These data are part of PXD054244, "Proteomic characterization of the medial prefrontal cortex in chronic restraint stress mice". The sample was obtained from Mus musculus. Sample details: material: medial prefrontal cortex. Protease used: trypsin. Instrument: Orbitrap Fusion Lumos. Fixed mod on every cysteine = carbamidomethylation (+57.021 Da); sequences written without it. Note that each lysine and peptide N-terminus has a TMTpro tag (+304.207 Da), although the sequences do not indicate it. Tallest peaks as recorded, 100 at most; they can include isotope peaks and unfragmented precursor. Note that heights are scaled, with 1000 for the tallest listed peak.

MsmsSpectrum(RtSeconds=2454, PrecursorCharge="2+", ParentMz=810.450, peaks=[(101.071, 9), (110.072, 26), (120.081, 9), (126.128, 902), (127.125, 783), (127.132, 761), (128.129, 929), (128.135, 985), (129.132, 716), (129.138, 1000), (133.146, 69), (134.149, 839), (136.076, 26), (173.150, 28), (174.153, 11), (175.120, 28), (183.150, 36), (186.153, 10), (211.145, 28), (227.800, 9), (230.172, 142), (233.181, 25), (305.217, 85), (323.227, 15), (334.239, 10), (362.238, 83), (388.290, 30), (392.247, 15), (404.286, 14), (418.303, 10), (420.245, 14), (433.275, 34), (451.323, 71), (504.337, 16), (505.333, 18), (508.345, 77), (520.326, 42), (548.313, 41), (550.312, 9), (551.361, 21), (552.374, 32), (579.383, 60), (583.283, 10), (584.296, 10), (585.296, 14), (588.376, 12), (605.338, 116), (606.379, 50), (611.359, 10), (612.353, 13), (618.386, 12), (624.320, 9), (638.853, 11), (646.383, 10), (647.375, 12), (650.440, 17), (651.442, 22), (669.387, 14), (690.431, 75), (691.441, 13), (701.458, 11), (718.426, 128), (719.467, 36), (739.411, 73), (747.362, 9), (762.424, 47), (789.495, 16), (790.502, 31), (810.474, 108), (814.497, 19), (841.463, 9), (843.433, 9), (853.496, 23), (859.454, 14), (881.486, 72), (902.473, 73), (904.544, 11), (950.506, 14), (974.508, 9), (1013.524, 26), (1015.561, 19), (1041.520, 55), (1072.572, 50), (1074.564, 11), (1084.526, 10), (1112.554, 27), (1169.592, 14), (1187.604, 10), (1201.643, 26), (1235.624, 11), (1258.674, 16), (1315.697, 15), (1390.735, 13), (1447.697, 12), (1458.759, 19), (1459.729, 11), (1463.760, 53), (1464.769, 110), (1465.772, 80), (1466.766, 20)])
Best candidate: GWGLYCAGK
Certainty: confident
PTMs: only the fixed ones
Cleavages seen: 8 of 8
Organism: Mus musculus
Precursor neutral mass: 1618.885 Da
Fragment assignments: tag reporter at 129.14 | tag reporter at 128.14 | tag reporter at 128.13 | tag reporter at 126.13 | tag reporter at 134.15 | tag reporter at 127.13 | tag reporter at 127.13 | tag reporter at 129.13 | b4 at 718.43 | b3 at 605.34 | tag ion at 305.22 | b1 at 362.24 | y2 at 508.35 | a4 at 690.43 | y4 at 739.41 | y5 at 902.47 | b5 at 881.49 | y1 at 451.32 | tag reporter at 133.15 | y3 at 579.38 | b6 at 1041.52 | y7 at 1072.57 | a2 at 520.33 | b2 at 548.31 | b7 at 1112.55 | Imm-Y at 136.08 | a6 at 1013.52 | a5 at 853.50 | y6 at 1015.56 | y8 at 1258.67 | b8 at 1169.59 | a1 at 334.24
Probably co-isolated: SITIANQTNCPLYVTK [z=3] - b2 at 505.33 | y2 at 552.37 | b3 at 606.38 | y3 at 651.44 | b4 at 719.47 | b5 at 790.50 | y4 at 814.50 | b6 at 904.54